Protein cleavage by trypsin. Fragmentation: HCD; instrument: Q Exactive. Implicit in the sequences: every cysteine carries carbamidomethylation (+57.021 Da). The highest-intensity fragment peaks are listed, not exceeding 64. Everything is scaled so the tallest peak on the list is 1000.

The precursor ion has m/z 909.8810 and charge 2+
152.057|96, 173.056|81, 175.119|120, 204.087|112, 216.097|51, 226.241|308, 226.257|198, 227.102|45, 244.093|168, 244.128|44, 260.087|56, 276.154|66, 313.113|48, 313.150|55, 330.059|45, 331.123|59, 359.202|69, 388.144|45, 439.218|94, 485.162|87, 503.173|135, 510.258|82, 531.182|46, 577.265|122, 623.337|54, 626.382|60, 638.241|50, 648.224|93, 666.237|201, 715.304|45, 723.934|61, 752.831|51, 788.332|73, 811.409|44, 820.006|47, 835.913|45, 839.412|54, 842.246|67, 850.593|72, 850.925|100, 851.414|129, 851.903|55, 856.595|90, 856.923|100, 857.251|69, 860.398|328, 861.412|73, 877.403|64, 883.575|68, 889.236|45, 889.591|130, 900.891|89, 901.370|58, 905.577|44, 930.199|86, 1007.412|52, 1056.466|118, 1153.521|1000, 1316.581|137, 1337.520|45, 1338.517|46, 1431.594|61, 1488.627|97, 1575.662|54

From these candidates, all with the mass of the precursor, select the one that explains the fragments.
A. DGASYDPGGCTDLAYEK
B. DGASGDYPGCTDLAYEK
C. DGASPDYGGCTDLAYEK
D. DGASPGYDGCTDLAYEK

Option: B; peptide: DGASGDYPGCTDLAYEK. Matched b and y ions: 12 for A, 19 for B, 12 for C and 12 for D.

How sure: 0.99
Peak annotations:
y2 276.154
y3 439.218
y4 510.258
y5 623.337
y7 839.412
y9 1056.466
y10 1153.521
y10 2+ 577.265
y11 1316.581
y12 1431.594
y13 1488.627
y14 1575.662
y14 2+ 788.332
b2 173.056
b3 244.093
b4 331.123
b5 388.144
b6 503.173
b7 666.237
b4-H2O 313.113
b6-H2O 485.162
b7-H2O 648.224
a3 216.097
a7 638.241
prec-NH3 2+ 901.370
internal SGD 260.087
internal PGCTD 531.182